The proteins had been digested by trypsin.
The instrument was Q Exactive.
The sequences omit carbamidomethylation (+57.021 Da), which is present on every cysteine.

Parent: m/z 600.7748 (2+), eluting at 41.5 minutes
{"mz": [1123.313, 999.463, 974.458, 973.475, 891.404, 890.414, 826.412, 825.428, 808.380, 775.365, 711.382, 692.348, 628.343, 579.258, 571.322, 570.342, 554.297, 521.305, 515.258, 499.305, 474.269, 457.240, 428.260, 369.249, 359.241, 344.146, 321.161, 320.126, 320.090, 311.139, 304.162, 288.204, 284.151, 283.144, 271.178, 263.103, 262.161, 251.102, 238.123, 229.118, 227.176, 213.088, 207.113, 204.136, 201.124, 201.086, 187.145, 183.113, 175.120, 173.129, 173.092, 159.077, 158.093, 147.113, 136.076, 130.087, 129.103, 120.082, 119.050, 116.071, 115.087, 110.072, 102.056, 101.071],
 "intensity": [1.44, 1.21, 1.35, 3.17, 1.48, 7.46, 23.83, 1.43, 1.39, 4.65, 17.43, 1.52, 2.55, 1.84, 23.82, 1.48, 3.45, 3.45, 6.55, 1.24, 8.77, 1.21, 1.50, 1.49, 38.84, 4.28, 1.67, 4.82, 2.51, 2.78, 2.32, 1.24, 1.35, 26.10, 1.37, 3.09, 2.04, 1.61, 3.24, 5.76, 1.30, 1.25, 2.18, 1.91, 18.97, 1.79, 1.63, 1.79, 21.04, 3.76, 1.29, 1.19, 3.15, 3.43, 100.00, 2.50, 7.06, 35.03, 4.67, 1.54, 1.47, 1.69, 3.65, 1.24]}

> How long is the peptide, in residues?
A total of 10 residues.

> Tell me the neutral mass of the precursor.
1199.535 Da, calculated as (m/z − 1.00728) × 2.

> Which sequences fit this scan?
* YFDGM[Oxidation]PN[Deamidated]ALR, probability 98%

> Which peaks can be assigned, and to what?
y1: 175.120
y2: 288.204
y3: 359.241
y4: 474.269
y5: 571.322
y8: 890.414
b2: 311.139
y1-NH3: 158.093
y2-NH3: 271.178
y4-NH3: 457.240
y5-NH3: 554.297
y7-CH4SO: 711.382
y8-CH4SO: 826.412
y9-CH4SO: 973.475
a2: 283.144
PN[Deamidated] internal: 213.088
FD internal: 263.103
DGM[Oxidation] internal: 320.090
FDG internal: 320.126
Imm-F: 120.082
Imm-Y: 136.076

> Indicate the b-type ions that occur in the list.
b2.

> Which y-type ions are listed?
y1, y2, y3, y4, y5 and y8.

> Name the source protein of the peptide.
Flagellar filament outer layer protein FlaA (HMPREF9195_00014, A0AA87NNU0, Treponema medium), residues 65 to 74.

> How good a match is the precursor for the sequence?
The computed m/z is 600.7713; the error is therefore +5.8 ppm.